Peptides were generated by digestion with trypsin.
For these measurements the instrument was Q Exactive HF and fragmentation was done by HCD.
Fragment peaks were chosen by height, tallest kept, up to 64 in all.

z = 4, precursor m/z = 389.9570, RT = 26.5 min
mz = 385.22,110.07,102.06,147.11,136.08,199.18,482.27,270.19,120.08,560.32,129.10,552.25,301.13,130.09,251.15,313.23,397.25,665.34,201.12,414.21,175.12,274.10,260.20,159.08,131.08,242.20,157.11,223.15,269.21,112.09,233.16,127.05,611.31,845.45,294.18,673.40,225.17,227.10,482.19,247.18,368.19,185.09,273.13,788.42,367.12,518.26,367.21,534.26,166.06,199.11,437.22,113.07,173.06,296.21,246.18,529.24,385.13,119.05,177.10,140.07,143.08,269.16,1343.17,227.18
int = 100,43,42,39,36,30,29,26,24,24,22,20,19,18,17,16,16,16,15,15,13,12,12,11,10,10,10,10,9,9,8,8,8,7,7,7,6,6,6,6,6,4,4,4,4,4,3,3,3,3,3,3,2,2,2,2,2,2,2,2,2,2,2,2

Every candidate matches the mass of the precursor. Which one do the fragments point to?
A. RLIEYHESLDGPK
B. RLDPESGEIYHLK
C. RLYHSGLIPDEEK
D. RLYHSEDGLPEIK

The peptide is RLDPESGEIYHLK (B). Number of matched b and y ions: 2 for A, 9 for B, 2 for C and 3 for D.

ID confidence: high
Peak assignments: 102.06 = immonium E; 110.07 = immonium H; 112.09 = immonium R-NH3; 129.10 = y(1)-H2O; 130.09 = y(1)-NH3; 136.08 = immonium Y; 147.11 = y(1); 199.11 = int PE-CO; 223.15 = int HL-CO; 227.10 = int PE; 242.20 = a(2); 251.15 = int HL; 260.20 = y(2); 270.19 = b(2); 273.13 = int YH-CO; 274.10 = int ESG; 301.13 = int YH; 367.21 = b(3)-H2O; 368.19 = b(3)-NH3; 385.22 = b(3); 397.25 = y(3); 414.21 = int IYH; 482.27 = b(4); 560.32 = y(4); 611.31 = b(5); 673.40 = y(5)